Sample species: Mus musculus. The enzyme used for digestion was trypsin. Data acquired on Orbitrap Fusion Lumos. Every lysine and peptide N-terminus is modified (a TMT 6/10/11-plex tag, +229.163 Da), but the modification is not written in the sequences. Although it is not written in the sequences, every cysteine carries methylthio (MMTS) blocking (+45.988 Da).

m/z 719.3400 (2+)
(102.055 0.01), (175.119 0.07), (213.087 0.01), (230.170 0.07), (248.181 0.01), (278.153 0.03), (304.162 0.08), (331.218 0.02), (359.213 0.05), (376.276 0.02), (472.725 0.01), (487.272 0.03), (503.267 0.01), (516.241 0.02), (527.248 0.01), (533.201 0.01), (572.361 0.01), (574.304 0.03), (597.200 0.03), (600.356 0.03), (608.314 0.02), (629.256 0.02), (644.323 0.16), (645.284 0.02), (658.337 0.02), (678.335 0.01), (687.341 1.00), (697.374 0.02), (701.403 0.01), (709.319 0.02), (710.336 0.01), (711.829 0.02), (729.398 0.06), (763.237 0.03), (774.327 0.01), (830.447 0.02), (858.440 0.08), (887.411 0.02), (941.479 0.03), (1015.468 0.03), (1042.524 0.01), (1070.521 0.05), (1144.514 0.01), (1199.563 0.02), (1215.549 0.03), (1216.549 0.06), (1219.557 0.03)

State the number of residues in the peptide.
9 residues in total.

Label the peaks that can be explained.
parent-CH4SO 2+ (687.341) | y(2) (304.162) | b(5) (858.440) | tag ion (230.170) | y(1) (175.119) | b(4) (729.398) | b(7)-CH4SO (1070.521) | b(1) (359.213) | b(2) (487.272) | b(3) (600.356) | y(8)-CH4SO (1015.468) | b(6)-CH4SO (941.479) | a(5) (830.447) | y(4)-CH4SO (516.241) | y(7)-CH4SO (887.411) | y(5)-CH4SO (645.284) | b(8)-CH4SO (1199.563) | a(1) (331.218) | parent-H2O 2+ (710.336) | a(4) (701.403) | y(6)-CH4SO (774.327) | immonium E (102.055) | a(3) (572.361)

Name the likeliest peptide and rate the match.
EQLEEM[Oxidation]EER (confident, 99%)

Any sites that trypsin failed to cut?
The peptide contains none.

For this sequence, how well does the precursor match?
m/z calculated: 719.3401. Resulting error: -0.1 ppm.